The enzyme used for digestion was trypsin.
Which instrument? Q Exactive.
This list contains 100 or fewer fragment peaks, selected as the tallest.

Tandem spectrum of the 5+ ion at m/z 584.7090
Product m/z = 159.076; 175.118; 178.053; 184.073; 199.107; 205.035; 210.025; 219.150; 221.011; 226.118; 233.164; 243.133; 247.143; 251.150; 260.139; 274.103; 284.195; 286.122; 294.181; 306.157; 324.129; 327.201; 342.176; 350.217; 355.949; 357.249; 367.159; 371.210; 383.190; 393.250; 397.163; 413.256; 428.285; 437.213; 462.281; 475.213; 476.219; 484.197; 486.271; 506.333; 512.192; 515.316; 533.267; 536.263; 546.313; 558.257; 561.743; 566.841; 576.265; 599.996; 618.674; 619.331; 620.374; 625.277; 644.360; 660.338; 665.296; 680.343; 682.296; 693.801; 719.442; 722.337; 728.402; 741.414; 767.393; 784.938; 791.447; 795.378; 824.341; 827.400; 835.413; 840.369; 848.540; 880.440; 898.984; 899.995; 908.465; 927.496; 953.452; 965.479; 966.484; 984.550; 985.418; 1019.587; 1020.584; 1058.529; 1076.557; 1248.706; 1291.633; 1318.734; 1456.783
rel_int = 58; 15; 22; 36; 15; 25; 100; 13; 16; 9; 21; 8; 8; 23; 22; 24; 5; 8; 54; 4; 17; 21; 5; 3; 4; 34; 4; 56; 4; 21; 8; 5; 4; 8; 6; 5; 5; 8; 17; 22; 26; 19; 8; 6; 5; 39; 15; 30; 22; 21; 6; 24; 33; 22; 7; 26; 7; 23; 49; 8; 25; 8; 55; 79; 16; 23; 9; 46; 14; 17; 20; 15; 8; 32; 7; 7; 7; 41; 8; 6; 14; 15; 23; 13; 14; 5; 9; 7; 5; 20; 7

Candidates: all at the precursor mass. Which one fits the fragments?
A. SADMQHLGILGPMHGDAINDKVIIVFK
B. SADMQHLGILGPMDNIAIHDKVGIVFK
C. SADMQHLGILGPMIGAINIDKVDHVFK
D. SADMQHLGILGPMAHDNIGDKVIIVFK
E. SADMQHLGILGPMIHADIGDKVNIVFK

Choice E (SADMQHLGILGPMIHADIGDKVNIVFK). Looking at matched b and y ions, we get 11 for A, 11 for B, 11 for C, 11 for D and 18 for E.

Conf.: firm
Peak assignments:
  159.076 b2+
  728.402 y13++
  294.181 y2+
  927.496 y17++
  620.374 y5+
  566.841 y10++
  512.192 internal-DMQH
  719.442 y6+
  274.103 b3+
  784.938 y14++
  506.333 y4+
  393.250 y3+
  327.201 internal-VNI
  1318.734 y12+
  324.129 internal-HAD
  767.393 b22+++
  840.369 b8+
  1020.584 y9+ 13C
  1019.587 y9+
  437.213 internal-IHAD
  953.452 b9+
  286.122 internal-GPM
  397.163 internal-MQH
  898.984 y16++
  618.674 y17+++
  284.195 internal-LGI